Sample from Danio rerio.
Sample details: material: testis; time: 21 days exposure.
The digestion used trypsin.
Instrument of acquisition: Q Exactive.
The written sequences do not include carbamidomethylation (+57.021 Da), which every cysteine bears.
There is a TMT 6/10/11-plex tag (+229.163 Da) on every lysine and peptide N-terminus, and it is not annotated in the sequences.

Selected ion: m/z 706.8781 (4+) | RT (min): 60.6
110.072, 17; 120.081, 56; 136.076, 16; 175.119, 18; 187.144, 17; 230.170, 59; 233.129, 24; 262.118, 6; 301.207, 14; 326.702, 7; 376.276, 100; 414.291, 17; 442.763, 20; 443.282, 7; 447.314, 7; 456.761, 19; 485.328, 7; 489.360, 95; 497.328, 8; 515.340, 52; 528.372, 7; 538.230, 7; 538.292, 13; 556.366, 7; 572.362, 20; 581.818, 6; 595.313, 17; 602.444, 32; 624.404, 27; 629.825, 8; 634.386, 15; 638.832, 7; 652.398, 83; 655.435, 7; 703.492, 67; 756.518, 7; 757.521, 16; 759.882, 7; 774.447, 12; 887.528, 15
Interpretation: AITHPYYNSQNFNNDITLLK
Posterior probability: 99%
Modifications: only the fixed ones
Error: -4.5 ppm
Matched intensity: 79%
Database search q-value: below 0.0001
From protein: chymotrypsin (ctrl, Q66HW9)
Protein's organism: Danio rerio
Neutral mass: 2823.483 Da
Residues whose order the peaks leave open: P5-Y6, Q10-N11, F12-I16
Marked peaks: 110.072 immonium H | 120.081 immonium F | 136.076 immonium Y | 230.170 cleaved tag | 262.118 NF internal | 301.207 b1 | 326.702 b4++ | 376.276 y1 | 414.291 b2 | 456.761 b6++ | 489.360 y2 | 497.328 b3-H2O | 515.340 b3 | 538.230 PYYN internal | 538.292 b7++ | 595.313 b8++ | 602.444 y3 | 624.404 a4 | 629.825 b9-H2O++ | 634.386 b4-H2O | 638.832 b9++ | 652.398 b4 | 703.492 y4 | 759.882 b11++